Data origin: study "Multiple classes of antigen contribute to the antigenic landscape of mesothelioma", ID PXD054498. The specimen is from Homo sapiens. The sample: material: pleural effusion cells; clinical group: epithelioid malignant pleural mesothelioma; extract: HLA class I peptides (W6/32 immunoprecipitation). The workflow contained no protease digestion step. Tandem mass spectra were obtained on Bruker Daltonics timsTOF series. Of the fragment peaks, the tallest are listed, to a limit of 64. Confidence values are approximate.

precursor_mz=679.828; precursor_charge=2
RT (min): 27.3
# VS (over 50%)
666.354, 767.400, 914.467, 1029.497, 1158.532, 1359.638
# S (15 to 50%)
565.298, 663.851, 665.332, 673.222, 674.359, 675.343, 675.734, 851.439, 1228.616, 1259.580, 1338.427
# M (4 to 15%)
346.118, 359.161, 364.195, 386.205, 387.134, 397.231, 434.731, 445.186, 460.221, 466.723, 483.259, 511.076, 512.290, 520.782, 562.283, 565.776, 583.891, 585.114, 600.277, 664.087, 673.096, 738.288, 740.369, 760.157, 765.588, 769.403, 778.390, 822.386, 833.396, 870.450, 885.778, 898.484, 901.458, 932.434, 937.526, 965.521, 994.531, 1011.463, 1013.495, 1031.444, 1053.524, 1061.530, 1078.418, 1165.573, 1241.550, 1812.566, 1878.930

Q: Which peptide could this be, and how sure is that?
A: VTEDFTTYINR (0.99)

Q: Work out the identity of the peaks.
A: 565.298 y4, 666.354 y5, 767.400 y6, 914.467 y7, 1029.497 y8, 1158.532 y9, 1259.580 y10, 445.186 b4, 346.118 internal TED

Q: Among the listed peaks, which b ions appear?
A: b4.

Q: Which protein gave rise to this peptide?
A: OTU domain-containing protein 5 (OTUD5, Q96G74), residues 262 to 272.

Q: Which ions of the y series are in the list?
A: y4, y5, y6, y7, y8, y9 and y10.

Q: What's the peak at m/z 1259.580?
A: What appears at m/z 1259.580 is y10, namely the last 10 residues (TEDFTTYINR), charge 1+.